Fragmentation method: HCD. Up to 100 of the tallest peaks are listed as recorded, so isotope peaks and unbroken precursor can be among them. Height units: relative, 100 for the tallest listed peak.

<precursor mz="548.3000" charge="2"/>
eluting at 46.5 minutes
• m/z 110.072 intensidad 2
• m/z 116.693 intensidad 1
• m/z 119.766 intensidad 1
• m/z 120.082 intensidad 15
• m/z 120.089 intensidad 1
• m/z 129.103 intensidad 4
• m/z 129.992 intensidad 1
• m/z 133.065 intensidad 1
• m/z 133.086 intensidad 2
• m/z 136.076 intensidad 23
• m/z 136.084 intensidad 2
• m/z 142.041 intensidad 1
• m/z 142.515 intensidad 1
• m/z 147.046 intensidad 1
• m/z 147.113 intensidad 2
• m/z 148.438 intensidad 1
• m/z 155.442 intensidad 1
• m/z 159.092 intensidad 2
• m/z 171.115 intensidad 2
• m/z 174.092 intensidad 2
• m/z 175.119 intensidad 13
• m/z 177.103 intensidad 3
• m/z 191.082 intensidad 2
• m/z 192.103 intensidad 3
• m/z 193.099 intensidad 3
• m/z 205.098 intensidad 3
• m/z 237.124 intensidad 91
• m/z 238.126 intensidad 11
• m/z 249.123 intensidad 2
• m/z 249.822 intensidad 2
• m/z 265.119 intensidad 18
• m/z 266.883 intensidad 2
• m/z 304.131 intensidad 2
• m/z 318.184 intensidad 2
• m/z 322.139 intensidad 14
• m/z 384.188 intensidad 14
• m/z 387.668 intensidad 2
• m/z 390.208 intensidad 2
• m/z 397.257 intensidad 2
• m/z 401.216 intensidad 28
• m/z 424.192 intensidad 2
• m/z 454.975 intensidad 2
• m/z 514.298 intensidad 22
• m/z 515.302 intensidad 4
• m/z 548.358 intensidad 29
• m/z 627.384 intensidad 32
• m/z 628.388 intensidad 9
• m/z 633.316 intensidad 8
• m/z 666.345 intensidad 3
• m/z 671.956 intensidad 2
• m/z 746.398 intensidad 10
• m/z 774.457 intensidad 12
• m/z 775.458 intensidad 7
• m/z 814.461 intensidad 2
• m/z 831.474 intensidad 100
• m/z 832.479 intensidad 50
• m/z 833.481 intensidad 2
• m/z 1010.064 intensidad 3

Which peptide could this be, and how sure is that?
TYGFLLPER, probability 99%

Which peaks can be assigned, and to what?
120.082: imm F | 136.076: imm Y | 175.119: y1 | 177.103: int. GF-CO | 205.098: int. GF | 237.124: a2 | 238.126: a2 isotope | 265.119: b2 | 304.131: b3-H2O | 318.184: int. GFL | 322.139: b3 | 384.188: y3-NH3 | 401.216: y3 | 514.298: y4 | 515.302: y4 isotope | 627.384: y5 | 628.388: y5 isotope | 774.457: y6 | 775.458: y6 isotope | 831.474: y7 | 832.479: y7 isotope | 833.481: y7 2nd isotope

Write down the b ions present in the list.
b2 and b3.

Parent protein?
Carboxypeptidase B2 (CPB2, Q96IY4), residues 391 to 399.

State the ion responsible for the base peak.
The annotation at m/z 831.474 is y7, which stands for the last 7 residues (GFLLPER), charge 1+.